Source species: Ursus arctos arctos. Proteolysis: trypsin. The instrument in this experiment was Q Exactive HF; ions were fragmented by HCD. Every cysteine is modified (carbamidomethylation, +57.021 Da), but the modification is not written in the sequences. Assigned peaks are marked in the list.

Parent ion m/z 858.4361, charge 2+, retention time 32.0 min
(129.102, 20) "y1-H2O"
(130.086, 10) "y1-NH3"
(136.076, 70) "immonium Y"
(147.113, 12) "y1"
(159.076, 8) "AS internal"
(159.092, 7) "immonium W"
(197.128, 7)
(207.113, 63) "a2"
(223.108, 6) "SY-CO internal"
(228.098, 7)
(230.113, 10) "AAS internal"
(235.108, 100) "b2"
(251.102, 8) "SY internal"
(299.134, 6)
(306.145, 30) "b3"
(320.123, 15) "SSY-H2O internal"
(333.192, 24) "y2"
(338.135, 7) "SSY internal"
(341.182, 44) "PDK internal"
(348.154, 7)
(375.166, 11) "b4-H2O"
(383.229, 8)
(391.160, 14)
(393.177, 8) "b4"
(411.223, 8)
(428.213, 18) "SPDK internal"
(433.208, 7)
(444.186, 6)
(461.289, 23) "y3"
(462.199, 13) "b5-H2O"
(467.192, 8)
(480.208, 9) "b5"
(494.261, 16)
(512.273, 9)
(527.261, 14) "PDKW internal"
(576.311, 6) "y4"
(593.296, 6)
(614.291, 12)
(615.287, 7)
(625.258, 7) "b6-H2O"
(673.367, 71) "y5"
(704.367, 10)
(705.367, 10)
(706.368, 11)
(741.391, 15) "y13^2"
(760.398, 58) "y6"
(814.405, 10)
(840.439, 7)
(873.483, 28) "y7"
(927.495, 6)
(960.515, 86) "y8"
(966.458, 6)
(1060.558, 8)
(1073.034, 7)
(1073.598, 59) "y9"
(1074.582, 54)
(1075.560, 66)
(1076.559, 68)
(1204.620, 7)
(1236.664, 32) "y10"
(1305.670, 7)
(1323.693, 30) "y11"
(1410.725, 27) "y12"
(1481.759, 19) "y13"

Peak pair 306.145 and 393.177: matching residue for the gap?
The peaks are 87.032 apart, matching serine (S) with residue mass 87.032.

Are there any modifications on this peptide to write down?
None to report.

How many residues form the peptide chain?
Residues: 15.

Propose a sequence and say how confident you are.
- YAASSYLSLSPDKWK: 0.99

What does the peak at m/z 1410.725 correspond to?
m/z 1410.725: y12, the last 12 residues (SSYLSLSPDKWK), charge 1+.